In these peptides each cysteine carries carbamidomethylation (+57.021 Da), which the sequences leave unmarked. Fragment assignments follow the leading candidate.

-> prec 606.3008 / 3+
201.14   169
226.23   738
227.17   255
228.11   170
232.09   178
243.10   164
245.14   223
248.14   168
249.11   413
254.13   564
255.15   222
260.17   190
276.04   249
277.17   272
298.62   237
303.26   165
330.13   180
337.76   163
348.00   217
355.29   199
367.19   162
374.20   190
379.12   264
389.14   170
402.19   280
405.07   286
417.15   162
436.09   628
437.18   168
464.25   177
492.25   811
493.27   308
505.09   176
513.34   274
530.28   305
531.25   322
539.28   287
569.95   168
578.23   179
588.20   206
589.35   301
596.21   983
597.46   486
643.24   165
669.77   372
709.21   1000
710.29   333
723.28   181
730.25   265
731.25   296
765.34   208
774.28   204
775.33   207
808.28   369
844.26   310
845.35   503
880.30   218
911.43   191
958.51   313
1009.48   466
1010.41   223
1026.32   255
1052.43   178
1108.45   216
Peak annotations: 232.09 = y2; 298.62 = y5^2; 303.26 = b6^2; 355.29 = y6^2; 379.12 = y3 or b4; 436.09 = y4; 437.18 = y4 iso1; 464.25 = a5; 492.25 = b5; 493.27 = b5 iso1; 505.09 = b9^2; 578.23 = y5-H2O; 596.21 = y5; 709.21 = y6; 710.29 = y6 iso1; 765.34 = b7; 808.28 = y7; 880.30 = b8; 1009.48 = b9; 1010.41 = b9 iso1; 1052.43 = y9; 1108.45 = b10
Hits: {"HGALLICDEVICGFGR": "99%"}
PTMs: only the fixed ones; Calculated mass: 1815.8760 Da; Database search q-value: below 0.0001; From protein: Uncharacterized aminotransferase YhxA (yhxA, P33189); Order taken from the database: H1-L5, G13-F14, G15-R16

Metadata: Origin (species): Bacillus subtilis subsp. subtilis NCIB 3610 = ATCC 6051 = DSM 10. Experimental condition: strain: NCIB 3610; material: pellicle biofilm cells; time: 28 h. Enzyme: trypsin. The fragments were produced by HCD. Fragment masses are of low resolution, good to about 0.5 m/z.